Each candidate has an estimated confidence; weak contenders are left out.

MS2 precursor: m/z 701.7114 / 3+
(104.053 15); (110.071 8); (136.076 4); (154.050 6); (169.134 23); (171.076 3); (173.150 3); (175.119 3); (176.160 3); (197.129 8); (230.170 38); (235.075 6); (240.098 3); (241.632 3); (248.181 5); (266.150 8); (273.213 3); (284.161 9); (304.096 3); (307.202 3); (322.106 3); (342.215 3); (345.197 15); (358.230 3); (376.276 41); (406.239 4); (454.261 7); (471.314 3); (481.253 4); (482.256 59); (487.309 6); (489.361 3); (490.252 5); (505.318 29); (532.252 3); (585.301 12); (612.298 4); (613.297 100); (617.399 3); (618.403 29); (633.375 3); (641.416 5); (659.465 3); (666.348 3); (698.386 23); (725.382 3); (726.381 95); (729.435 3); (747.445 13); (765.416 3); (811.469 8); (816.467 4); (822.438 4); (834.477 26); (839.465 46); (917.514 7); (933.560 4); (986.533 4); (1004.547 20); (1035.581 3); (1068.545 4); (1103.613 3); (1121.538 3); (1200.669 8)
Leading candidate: [+229.1629]-DHMLIPVSM[+15.9949]SELEK[+229.1629] - 99%
Mass error: -1.6 ppm
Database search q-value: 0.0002
Order not fixed by the main ion series: P6-V7, S8-M9
Explained peaks: {"immonium M": 104.053, "immonium H": 110.071, "int(PV-CO)": 169.134, "int(PV)": 197.129, "cleaved tag": 230.170, "int(SM[+15.9949])": 235.075, "b2^2": 241.632, "int(PVS-H2O)": 266.150, "int(PVS)": 284.161, "int(SM[+15.9949]S-H2O)": 304.096, "int(SM[+15.9949]S)": 322.106, "b1": 345.197, "y1": 376.276, "a2": 454.261, "b2": 482.256, "y2-H2O": 487.309, "y2": 505.318, "a3": 585.301, "b3": 613.297, "y3": 618.403, "a4": 698.386, "b4": 726.381, "y4-H2O": 729.435, "y4": 747.445, "a5": 811.469, "y5-H2O": 816.467, "y5": 834.477, "b5": 839.465, "y6-CH4SO": 917.514, "y7-CH4SO": 1004.547, "b7": 1035.581, "y7": 1068.545, "y8-CH4SO": 1103.613, "y9-CH4SO": 1200.669}

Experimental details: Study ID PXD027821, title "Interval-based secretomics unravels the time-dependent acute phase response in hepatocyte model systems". The specimen is from Homo sapiens. The sample: material: secretome (cell culture supernatant). Proteolysis: trypsin. Data acquired on Q Exactive.